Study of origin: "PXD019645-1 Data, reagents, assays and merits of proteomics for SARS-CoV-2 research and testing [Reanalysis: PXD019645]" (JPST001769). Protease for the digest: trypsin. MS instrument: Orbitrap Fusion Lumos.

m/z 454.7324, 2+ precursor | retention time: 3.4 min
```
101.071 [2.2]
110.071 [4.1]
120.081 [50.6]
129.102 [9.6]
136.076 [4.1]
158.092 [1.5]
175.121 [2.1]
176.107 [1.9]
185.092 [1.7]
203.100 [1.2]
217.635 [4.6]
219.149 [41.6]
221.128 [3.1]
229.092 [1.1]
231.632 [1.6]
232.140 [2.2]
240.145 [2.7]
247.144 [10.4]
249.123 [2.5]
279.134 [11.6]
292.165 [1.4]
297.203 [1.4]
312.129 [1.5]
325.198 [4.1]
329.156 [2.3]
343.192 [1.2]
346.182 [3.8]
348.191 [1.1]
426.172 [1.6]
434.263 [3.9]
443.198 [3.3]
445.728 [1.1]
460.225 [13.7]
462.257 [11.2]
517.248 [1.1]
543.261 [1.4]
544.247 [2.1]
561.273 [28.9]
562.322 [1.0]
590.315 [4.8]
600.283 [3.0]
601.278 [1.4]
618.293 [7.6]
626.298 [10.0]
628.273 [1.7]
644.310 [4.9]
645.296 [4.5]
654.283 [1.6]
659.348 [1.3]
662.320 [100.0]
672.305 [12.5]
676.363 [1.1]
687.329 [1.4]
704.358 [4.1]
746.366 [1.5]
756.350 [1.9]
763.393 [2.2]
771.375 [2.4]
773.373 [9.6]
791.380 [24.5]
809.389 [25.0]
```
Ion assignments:
662.320  y6
120.081  Imm-F
219.149  a2
561.273  y5
809.389  y7
791.380  y7-H2O
460.225  y4
247.144  b2
644.310  y6-H2O
645.296  y6-NH3
346.182  y3
443.198  y4-NH3
221.128  int. FT-CO
249.123  int. FT
329.156  y3-NH3
232.140  y2
175.121  y1
544.247  y5-NH3
185.092  int. TT-H2O
158.092  y1-NH3
543.261  y5-H2O
203.100  int. TT
348.191  b3
445.728  p-H2O++
229.092  int. NN
Matches: {"VFTTNNGR": "99%"}
Precursor error: -1.0 ppm; Matched intensity: 71%; Precursor neutral mass: 907.450 Da